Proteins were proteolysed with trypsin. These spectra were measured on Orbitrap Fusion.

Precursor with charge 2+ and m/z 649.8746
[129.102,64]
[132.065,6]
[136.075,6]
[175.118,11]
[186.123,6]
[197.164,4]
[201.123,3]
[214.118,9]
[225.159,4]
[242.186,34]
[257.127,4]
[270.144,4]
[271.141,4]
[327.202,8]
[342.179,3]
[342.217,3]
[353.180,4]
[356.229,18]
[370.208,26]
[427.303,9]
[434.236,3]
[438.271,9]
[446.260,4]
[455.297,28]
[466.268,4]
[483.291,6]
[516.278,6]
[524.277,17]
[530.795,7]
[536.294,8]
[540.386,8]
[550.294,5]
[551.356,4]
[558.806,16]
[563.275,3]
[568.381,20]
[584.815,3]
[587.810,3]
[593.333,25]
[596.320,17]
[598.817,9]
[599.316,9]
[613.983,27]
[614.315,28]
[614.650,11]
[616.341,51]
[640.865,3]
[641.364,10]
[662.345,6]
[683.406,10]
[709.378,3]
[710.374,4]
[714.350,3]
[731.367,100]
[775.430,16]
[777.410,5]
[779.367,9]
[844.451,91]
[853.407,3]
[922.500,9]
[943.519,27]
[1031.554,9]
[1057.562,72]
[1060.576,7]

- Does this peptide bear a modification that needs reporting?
  Yes. What should be reported: deamidation on N6.

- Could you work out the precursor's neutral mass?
  It comes to 1297.735 Da, via (m/z − 1.00728) × 2.

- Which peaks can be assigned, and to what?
  y7 (731.367) | y8 (844.451) | y10 (1057.562) | y6 (616.341) | b2 (242.186) | b4 (455.297) | y9 (943.519) | y11++ (593.333) | b5 (568.381) | b3 (356.229) | y1 (175.118) | b6 (683.406) | precursor-NH3++ (641.364) | b4-NH3 (438.271) | y6-NH3 (599.316) | a4 (427.303) | internal NV (214.118) | internal NVI (327.202) | a5 (540.386) | internal NV-CO (186.123) | b2-NH3 (225.159) | b5-NH3 (551.356) | precursor-H2O++ (640.865) | y11-NH3++ (584.815)

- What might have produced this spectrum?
  1. LKNVIN(deam)GGVVER | 0.99

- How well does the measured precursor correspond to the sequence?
  Using the theoretical m/z of 649.8750, one obtains an error of -0.6 ppm.

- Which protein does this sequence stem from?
  Elongation factor P (efp, C0D2Z5, [Clostridium] asparagiforme), residues 41 to 52; number of other genes with the same peptide: 1.